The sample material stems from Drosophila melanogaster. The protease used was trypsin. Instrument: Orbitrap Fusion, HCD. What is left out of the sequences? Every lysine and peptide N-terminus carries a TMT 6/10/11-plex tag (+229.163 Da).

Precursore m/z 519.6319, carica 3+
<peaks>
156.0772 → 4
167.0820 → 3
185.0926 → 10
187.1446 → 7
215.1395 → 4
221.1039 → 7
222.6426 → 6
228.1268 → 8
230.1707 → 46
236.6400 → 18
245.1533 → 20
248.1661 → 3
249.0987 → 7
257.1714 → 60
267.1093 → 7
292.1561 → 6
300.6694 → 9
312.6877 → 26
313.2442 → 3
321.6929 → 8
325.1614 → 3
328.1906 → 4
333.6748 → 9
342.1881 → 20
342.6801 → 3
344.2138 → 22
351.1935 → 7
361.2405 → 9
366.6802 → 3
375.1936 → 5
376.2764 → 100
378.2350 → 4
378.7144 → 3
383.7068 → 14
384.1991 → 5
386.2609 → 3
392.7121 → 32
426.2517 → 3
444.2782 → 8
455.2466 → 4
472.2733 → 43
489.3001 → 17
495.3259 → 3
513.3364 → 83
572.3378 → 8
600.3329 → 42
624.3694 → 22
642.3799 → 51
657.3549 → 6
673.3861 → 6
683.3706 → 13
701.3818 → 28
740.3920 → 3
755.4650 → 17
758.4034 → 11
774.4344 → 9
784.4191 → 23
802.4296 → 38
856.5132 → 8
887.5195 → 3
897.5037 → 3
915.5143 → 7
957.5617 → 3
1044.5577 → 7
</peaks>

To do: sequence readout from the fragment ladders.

The neutral mass calculated from the precursor m/z 519.6319 and charge 3+ is 1555.874 Da.

y series, C-terminal residue first, counted from water plus a proton (19.018):
y1 376.2764: +357.2586 = K(+229.16)
y2 513.3364: +137.0600 = H
y3 642.3799: +129.0435 = E
y4 755.4650: +113.0851 = L/I
y5 856.5132: +101.0482 = T
y6 957.5617: +101.0485 = T
From the final y ion to the full peptide (MH+): 599.32 = a stretch that the mass alone does not identify

The b series goes from the N-terminus, and its starting value is a proton (1.007):
b1 344.2138: +343.2065 = N with the terminal +229.16
b2 472.2733: +128.0595 = Q
b3 600.3329: +128.0596 = Q
b4 701.3818: +101.0489 = T
b5 802.4296: +101.0478 = T
b6 915.5143: +113.0847 = L/I
b7 1044.5577: +129.0434 = E
Remaining mass between the last b ion and MH+ - H2O: 494.31 = perhaps H + K(+229.16) (order unknown)

The matching peptide is NQQTTIEHK; 1555.872 Da is its calculated mass. The ladders do not distinguish L from I.

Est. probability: 99%
Explained peaks: 187.1446: int(TI-CO); 215.1395: int(TI); 230.1707: whole tag; 249.0987: int(EH-H2O); 257.1714: y2^2; 267.1093: int(EH); 312.6877: y3-H2O^2; 321.6929: y3^2; 344.2138: b1; 376.2764: y1; 378.2350: y4^2; 444.2782: a2; 455.2466: b2-NH3; 472.2733: b2; 495.3259: y2-H2O; 513.3364: y2; 572.3378: a3; 600.3329: b3; 624.3694: y3-H2O; 642.3799: y3; 673.3861: a4; 683.3706: b4-H2O; 701.3818: b4; 755.4650: y4; 774.4344: a5; 784.4191: b5-H2O; 802.4296: b5; 856.5132: y5; 887.5195: a6; 897.5037: b6-H2O; 915.5143: b6; 957.5617: y6; 1044.5577: b7